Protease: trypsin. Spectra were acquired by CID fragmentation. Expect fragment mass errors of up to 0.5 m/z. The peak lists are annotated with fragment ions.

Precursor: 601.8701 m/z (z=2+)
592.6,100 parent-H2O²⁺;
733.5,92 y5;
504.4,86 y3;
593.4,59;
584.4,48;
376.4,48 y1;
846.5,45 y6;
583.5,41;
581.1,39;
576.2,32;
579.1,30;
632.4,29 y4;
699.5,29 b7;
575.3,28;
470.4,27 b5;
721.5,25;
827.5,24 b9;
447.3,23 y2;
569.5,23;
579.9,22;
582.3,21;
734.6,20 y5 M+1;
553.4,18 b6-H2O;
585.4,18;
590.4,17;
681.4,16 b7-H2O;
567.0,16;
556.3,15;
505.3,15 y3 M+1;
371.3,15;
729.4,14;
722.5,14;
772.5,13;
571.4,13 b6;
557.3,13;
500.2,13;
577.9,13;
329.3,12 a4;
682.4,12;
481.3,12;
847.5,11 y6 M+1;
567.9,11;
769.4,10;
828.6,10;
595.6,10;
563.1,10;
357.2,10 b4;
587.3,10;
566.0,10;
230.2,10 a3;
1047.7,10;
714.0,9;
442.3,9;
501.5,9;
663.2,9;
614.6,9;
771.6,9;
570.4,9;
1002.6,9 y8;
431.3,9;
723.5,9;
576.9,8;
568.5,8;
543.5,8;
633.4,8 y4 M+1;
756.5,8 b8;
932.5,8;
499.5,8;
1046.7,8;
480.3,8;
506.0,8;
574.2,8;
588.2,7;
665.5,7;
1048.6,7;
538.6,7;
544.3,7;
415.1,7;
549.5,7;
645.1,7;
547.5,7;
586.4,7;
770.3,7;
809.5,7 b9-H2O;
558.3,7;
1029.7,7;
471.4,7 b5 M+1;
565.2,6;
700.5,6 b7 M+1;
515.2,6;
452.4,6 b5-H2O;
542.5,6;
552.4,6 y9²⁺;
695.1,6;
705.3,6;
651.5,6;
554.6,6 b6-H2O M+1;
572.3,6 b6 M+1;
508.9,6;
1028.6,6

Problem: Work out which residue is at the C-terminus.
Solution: K, that is, lysine.

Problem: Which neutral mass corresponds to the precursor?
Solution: Taking the proton mass 1.00728 off the m/z and then multiplying by 2 gives 1201.726 Da.

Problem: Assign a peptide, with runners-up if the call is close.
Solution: VTGVITQGAK(+229.16)
Assignment confidence: 99%

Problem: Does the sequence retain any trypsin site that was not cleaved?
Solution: None.

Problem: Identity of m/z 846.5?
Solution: At m/z 846.5: y6, corresponding to the last 6 residues (ITQGAK), charge 1+.

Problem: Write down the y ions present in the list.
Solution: y1, y2, y3, y4, y5, y6, y8 and y9.

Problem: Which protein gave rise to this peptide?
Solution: EGF-like repeat and discoidin I-like domain-containing protein 3 (EDIL3, O43854), residues 226 to 235.